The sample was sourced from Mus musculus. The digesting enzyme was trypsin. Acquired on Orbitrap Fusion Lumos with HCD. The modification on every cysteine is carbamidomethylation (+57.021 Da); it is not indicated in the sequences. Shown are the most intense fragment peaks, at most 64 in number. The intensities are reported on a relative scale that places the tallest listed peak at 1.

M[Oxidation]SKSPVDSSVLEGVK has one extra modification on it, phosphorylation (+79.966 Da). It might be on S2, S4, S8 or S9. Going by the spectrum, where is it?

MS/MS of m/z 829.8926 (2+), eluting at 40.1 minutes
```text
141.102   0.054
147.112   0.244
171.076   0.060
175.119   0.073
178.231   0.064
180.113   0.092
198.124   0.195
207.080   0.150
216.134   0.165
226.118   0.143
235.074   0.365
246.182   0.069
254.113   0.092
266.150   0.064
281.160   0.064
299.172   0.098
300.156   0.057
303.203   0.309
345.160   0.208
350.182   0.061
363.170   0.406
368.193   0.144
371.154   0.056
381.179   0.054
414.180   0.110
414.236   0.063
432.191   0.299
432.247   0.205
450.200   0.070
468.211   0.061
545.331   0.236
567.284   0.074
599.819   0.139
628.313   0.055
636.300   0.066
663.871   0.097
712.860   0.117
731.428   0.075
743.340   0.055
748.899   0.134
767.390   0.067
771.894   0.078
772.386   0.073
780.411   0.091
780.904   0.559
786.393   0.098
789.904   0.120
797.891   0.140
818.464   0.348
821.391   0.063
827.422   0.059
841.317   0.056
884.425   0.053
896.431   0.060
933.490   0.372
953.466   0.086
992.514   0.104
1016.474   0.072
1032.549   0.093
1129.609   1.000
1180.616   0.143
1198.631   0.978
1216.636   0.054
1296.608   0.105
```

b2 at 235.074, b3 at 363.170 and y13²⁺ at 712.860 can be matched with the modification on S4, but not with it on S2. Judged by y8 at 818.464, y9 at 933.490 and y11 at 1129.609, the fit is to S4 and not to S8. The observation of y8 at 818.464, y9 at 933.490 and y11 at 1129.609 is consistent with S4 and inconsistent with S9. S4 carries the modification: M[Oxidation]SKS[Phospho]PVDSSVLEGVK.

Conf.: 0.99
Annotation:
1129.609 → y11
1198.631 → y12-H3PO4
780.904 → parent-H3PO4²⁺
363.170 → b3
933.490 → y9
235.074 → b2
818.464 → y8
303.203 → y3
432.191 → b4-H3PO4
147.112 → y1
545.331 → y5
345.160 → b3-H2O
432.247 → y4
198.124 → internal SK-H2O
216.134 → internal SK
207.080 → a2
797.891 → parent-CH4SO²⁺
599.819 → y12-H3PO4²⁺
712.860 → y13²⁺
1296.608 → y12
299.172 → b3-CH4SO
663.871 → y13-H3PO4²⁺
1032.549 → y10
731.428 → y7
1016.474 → b10-H3PO4
246.182 → y2
414.236 → y4-H2O
171.076 → b2-CH4SO
300.156 → internal LEG
841.317 → b7
743.340 → b7-H3PO4
628.313 → b6-H3PO4